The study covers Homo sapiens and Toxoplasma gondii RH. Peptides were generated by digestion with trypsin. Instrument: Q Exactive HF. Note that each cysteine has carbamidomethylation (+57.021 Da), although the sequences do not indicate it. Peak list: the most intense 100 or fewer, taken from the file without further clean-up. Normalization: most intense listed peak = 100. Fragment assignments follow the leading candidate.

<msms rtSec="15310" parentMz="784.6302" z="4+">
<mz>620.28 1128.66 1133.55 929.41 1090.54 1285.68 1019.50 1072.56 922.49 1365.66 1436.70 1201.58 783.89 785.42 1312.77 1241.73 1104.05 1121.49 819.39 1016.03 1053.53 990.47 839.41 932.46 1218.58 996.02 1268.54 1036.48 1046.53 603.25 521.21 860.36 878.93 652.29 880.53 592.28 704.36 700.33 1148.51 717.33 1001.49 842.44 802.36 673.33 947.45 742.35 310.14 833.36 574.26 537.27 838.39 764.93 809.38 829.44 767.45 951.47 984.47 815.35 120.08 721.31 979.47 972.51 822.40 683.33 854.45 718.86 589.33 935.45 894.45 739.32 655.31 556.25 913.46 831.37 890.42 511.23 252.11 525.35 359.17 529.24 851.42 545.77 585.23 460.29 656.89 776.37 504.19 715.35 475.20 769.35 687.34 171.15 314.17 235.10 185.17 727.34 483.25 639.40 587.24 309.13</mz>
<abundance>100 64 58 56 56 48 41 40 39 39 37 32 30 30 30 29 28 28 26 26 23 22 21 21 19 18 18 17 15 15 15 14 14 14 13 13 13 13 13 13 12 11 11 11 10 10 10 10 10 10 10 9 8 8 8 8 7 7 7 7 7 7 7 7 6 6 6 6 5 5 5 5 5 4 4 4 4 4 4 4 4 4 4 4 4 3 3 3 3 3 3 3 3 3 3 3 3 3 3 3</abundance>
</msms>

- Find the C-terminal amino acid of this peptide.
  The residue is alanine (A).

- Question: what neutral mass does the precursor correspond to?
  Multiplying (m/z − 1.00728) by 4 gives a neutral mass of 3134.492 Da.

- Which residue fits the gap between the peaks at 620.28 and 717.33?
  The residue matching the gap of 97.05 is proline (P), residue mass 97.05.

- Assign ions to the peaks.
  460.29 [y4] | 589.33 [y5 +E] | 704.36 [y6 +D] | 819.39 [y7 +D] | 932.46 [y8 +L] | 1019.50 [y9 +S] | 1090.54 [y10 +A] | 545.77 [y10^2+] | 1218.58 [y11 +Q] | 1365.66 [y12 +F] | 683.33 [y12^2+] | 1436.70 [y13 +A] | 718.86 [y13^2+] | 990.47 [y18^2+] | 1104.05 [y20^2+ +VQ] | 839.41 [y23^3+ +PPD] | 252.11 [b2 +NH] | 309.13 [b3 +G] | 521.21 [b5 +PD] | 620.28 [b6 +V] | 717.33 [b7 +P] | 359.17 [b7^2+] | 929.41 [b9 +PD] | 935.45 [b26^3+] | 687.34 [y6-17] | 802.36 [y7-17] | 1001.49 [y9-18] | 537.27 [y10-17^2+] | 1201.58 [y11-17] | 504.19 [b5-17] | 603.25 [b6-17] | 592.28 [a6] | 310.14 [int PPD] | 314.17 [int LEA] | 652.29 [int PPDVQD] | 120.08 [immonium F]

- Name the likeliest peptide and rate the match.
  #1 NHGPDVPPDVQDSVLEAFQASLDDEKNKA, 99%